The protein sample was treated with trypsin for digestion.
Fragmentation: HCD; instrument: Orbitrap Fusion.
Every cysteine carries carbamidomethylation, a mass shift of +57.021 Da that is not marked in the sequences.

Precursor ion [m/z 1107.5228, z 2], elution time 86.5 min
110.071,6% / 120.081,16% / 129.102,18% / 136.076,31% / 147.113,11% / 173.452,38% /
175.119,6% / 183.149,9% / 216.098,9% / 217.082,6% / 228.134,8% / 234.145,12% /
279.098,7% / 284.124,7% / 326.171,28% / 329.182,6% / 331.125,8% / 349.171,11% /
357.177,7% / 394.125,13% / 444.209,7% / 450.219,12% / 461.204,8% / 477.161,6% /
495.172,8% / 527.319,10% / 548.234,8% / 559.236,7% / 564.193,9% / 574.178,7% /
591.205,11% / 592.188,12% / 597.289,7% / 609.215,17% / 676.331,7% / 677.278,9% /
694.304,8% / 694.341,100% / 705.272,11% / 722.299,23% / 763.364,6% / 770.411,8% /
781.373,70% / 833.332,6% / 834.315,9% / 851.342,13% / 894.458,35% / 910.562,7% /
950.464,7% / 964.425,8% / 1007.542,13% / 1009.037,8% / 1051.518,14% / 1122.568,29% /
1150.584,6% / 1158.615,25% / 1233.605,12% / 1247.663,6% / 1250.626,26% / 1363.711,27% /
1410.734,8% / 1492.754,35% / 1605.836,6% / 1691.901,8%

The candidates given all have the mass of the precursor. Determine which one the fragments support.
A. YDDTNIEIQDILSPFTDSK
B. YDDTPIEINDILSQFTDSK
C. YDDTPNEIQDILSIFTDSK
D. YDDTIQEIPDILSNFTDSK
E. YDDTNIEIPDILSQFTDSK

Candidate A. Matched b and y ions by option: 21 for A, 8 for B, 8 for C, 8 for D and 16 for E.

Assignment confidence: very strong
Fragment assignments:
mz,ion
120.08,imm. F
129.10,y1-18
136.08,imm. Y
147.11,y1
216.10,internal TN
217.08,internal DT
228.13,internal NI
234.15,y2
279.10,b2
329.18,internal TNI
331.13,internal DTN
349.17,y3
357.18,internal NIE
394.13,b3
444.21,internal DTNI
450.22,y4
461.20,internal PFTD
477.16,b4-18
495.17,b4
548.23,internal PFTDS
591.21,b5-18
592.19,b5-17
597.29,y5
609.22,b5
676.33,y6-18
694.30,a6
694.34,y6
705.27,b6-17
722.30,b6
763.36,y7-18
781.37,y7
833.33,b7-18
834.32,b7-17
851.34,b7
894.46,y8
964.43,b8
1007.54,y9
1122.57,y10
1233.61,y11-17
1250.63,y11
1363.71,y12
1492.75,y13
1605.84,y14